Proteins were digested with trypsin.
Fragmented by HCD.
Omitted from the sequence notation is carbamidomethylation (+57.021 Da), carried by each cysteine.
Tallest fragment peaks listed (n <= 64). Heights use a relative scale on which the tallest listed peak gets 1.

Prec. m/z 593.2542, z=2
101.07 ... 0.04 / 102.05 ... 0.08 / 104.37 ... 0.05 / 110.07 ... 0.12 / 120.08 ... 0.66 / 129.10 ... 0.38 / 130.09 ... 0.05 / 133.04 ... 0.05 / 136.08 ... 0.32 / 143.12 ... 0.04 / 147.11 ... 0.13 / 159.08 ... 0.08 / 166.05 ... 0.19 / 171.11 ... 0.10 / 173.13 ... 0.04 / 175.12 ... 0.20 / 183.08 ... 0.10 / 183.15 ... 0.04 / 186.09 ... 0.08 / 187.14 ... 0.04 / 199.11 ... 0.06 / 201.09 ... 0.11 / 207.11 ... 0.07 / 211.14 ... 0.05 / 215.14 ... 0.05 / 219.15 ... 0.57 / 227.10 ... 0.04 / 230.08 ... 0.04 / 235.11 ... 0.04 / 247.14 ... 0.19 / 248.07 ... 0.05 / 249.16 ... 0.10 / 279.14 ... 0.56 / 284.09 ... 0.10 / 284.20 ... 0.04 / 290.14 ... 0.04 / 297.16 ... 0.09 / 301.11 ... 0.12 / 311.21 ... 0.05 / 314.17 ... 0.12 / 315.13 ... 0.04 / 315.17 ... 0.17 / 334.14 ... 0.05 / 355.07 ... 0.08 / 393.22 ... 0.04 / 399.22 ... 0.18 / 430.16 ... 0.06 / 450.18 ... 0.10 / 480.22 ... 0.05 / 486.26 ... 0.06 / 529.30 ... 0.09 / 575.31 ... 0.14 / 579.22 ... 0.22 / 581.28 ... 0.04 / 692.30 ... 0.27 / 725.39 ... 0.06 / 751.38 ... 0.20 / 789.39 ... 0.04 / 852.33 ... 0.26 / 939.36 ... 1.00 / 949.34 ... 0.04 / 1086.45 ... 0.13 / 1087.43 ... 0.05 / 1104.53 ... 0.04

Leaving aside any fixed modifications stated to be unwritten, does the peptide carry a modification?
None.

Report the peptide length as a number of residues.
The peptide has 9 residues.

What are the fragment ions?
  175.12 y1+
  290.14 y2+
  450.18 y3+
  579.22 y4+
  692.30 y5+
  852.33 y6+
  939.36 y7+
  247.14 b2+
  219.15 a2+
  248.07 internal SC
  102.05 immonium E
  120.08 immonium F
  133.04 immonium C(cam)

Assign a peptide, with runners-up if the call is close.
* VFSCLECDR (99%)

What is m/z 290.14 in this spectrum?
The peak at m/z 290.14 is y2+: the last 2 residues (DR), charge 1+.

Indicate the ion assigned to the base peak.
Assignment for m/z 939.36: y7+, i.e. the last 7 residues (SCLECDR), charge 1+.

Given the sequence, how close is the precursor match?
From the calculated m/z, 593.2550, an error of -1.3 ppm follows.